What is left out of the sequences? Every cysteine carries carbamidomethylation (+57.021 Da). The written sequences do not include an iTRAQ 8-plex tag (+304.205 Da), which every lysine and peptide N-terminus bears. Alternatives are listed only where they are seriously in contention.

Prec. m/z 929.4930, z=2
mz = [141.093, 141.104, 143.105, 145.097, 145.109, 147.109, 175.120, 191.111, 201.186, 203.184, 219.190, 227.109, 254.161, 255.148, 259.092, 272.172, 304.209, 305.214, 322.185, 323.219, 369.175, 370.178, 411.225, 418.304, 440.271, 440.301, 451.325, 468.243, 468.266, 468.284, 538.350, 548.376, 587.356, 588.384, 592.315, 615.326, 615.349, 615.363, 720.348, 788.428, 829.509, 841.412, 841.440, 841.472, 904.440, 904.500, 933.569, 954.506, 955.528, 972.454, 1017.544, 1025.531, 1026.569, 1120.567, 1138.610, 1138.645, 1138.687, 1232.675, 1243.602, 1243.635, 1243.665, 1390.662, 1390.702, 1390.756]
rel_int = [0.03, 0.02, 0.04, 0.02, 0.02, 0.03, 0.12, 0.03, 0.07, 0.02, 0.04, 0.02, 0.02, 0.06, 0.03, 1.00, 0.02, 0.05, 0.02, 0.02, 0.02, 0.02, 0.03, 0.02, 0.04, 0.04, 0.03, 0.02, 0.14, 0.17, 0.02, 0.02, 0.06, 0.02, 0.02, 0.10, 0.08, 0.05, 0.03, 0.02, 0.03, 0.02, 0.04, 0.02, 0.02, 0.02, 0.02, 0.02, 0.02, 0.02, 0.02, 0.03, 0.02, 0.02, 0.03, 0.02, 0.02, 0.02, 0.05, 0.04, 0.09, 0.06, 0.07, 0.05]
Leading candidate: YFPELAIGFEDPR, 0.99
Modifications: only the fixed ones; Molecular formula: C81[13C]7H128N19[15N]O24; Monoisotopic mass: 1856.9616 Da; Error: +5.3 ppm; Precursor neutral mass: 1856.971 Da; Order not shown by the fragments: P3-E4, A6-I7, G8-D11
Marked peaks:
  272.172 y2+
  468.284 b1+
  175.120 y1+
  615.349 b2+
  1390.702 y12+
  587.356 a2+
  255.148 y2-NH3+
  305.214 cleaved tag
  841.440 b4+
  1243.635 y11+
  411.225 int. PELA
  254.161 y2-H2O+
  1017.544 y9+
  370.178 y3-NH3+
  904.440 y8+
  1138.645 b7+

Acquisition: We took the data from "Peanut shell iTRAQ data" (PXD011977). Species of origin: Arachis hypogaea. Recorded for this sample: run type: fraction series; material: shell; extract: high-pH reversed-phase peptide fraction; itraq channels: mixed treatment conditions. The sample was digested using trypsin. The instrument used was TripleTOF 5600.